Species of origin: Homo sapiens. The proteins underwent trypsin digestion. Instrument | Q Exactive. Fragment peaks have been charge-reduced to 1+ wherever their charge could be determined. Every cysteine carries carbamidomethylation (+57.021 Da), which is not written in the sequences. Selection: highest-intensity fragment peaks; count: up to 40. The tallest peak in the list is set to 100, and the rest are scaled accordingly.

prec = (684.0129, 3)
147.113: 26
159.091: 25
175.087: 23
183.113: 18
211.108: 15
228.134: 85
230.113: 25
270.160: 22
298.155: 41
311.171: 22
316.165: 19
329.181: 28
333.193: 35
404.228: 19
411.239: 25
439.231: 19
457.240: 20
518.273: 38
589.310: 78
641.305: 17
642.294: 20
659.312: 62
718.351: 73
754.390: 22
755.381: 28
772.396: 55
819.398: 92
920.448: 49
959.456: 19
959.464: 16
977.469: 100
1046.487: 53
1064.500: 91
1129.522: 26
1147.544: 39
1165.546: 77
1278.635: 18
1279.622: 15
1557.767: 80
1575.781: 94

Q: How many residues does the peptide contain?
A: Residue count: 18.

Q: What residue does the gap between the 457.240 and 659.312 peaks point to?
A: The interval measures 202.072 and matches tryptophan (W) with oxidation, residue mass 202.074.

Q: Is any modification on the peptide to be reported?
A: Yes. Mods: oxidation on W5.

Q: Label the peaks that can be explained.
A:
ion	m/z
y1 +K	147.113
y2 +W	333.193
y3 +A	404.228
y4 +N	518.273
y5 +A	589.310
y6 +E	718.351
y7 +T	819.398
y8 +T	920.448
y9 +G	977.469
y10 +S	1064.500
y11 +T	1165.546
y12 +L	1278.635
b2 +IN	228.134
b3 +T	329.181
b4 +Q	457.240
b5 +W(+15.99)	659.312
b6 +L	772.396
y2-NH3	316.165
y9-H2O	959.456
y10-H2O	1046.487
y11-H2O	1147.544
y14-H2O	1575.781
b2-NH3	211.108
b3-H2O	311.171
b4-H2O	439.231
b5-H2O	641.305
b5-NH3	642.294
b6-H2O	754.390
int TQ	230.113
imm(W)	159.091

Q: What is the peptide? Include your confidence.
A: INTQW(+15.99)LLTSGTTEANAWK, strong

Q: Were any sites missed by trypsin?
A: The peptide contains none.

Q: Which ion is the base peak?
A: At m/z 977.469 the ion is y9, which denotes the last 9 residues (GTTEANAWK), charge 1+.

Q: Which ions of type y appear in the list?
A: y1, y2, y3, y4, y5, y6, y7, y8, y9, y10, y11 and y12.

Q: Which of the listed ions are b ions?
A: b2, b3, b4, b5 and b6.